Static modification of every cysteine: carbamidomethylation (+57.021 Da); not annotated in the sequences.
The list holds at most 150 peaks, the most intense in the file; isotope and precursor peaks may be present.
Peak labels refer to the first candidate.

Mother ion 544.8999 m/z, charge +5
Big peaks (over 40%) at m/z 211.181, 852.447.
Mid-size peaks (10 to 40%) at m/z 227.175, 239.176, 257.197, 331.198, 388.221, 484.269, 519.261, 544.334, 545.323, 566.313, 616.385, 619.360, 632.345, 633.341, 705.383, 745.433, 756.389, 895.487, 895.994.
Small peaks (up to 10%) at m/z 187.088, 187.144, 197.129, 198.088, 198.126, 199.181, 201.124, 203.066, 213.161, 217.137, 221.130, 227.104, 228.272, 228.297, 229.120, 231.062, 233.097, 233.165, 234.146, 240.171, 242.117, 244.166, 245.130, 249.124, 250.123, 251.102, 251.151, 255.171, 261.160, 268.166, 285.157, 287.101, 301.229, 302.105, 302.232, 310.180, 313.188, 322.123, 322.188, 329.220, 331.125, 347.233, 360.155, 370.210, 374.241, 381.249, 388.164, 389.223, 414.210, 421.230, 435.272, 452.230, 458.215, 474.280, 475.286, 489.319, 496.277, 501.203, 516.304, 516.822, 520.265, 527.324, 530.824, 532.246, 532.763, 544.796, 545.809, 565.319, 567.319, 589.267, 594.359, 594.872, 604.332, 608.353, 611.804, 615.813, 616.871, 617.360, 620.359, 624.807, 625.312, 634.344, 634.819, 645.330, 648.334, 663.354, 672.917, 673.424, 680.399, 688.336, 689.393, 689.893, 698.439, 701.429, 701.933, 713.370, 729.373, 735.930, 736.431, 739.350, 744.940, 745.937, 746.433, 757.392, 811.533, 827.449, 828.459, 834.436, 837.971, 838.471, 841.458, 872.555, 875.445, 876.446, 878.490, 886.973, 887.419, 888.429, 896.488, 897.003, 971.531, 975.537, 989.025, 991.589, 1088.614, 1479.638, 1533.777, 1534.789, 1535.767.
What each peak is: no assignments
Top hit: unassigned

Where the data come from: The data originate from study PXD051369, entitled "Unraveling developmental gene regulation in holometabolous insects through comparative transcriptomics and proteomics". In terms of species, the sample is from Bombyx mori. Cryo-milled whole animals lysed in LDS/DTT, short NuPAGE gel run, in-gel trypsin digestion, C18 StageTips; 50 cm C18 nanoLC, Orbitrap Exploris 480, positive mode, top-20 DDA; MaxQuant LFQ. Recorded for this sample: material: whole animal; time: egg, freshly laid (white); stage: egg. Enzyme: trypsin. These are HCD spectra acquired on Orbitrap Exploris 480.